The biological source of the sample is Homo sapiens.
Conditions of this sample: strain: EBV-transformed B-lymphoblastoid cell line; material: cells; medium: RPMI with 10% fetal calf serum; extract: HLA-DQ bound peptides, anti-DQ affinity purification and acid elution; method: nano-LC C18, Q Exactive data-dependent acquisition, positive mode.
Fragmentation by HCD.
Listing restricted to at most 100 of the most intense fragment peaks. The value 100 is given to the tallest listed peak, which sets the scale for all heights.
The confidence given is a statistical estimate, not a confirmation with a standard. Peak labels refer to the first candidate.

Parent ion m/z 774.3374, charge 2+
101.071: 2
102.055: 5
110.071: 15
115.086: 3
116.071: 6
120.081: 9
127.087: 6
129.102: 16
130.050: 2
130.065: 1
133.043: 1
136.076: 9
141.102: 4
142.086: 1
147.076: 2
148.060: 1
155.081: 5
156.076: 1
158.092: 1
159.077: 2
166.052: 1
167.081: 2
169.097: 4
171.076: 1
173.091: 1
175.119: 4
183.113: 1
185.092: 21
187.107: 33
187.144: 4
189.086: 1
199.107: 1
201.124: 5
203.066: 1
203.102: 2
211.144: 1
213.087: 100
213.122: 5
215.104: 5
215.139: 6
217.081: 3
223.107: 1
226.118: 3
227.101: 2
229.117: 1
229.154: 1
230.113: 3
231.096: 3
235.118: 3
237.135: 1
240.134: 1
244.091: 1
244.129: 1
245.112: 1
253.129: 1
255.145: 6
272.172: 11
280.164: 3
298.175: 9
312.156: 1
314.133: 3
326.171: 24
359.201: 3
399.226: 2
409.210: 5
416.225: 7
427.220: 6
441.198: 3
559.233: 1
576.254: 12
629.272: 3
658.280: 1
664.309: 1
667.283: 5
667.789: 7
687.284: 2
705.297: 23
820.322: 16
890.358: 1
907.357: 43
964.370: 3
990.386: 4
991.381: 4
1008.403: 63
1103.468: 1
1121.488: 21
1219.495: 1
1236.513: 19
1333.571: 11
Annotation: 175.119 y1+ +R; 272.172 y2+ +P; 359.201 y3+ +S; 416.225 y4+ +G; 576.254 y5+ +C(cam); 705.297 y6+ +E; 820.322 y7+ +D; 907.357 y8+ +S; 1008.403 y9+ +T; 1121.488 y10+ +I; 1236.513 y11+ +D; 1333.571 y12+ +P; 667.283 y12++; 215.104 b2+ +DV; 312.156 b3+ +P; 158.092 y1-NH3+; 255.145 y2-NH3+; 559.233 y5-NH3+; 687.284 y6-H2O+; 990.386 y9-H2O+; 991.381 y9-NH3+; 1103.468 y10-H2O+; 1219.495 y11-NH3+; 658.280 y12-H2O++; 187.107 a2+; 167.081 internal-SP-H2O; 171.076 internal-TS-H2O; 185.092 internal-SP; 187.144 internal-IT-CO; 189.086 internal-TS; 201.124 internal-DI-CO; 203.066 internal-SD; 213.087 internal-PD; 215.139 internal-IT; 229.117 internal-DI; 326.171 internal-PDI; 427.220 internal-PDIT; 102.055 immonium E; 133.043 immonium C(cam); 667.789 y12++ 13C
Top hit: DVPDITSDEC(cam)GSPR (prob. 99%)
Modifications: carbamidomethylation on C10
Formula: C61H98N18O27S
Monoisotopic mass: 1546.6570 Da
Precursor error: +2.1 ppm
Share of listed intensity explained: 75%
Cleavages seen: 12 of 13
From protein: E3 ubiquitin-protein ligase RNF19B (RNF19B, Q6ZMZ0)
Position in protein: 676-689
Protein's organism: Homo sapiens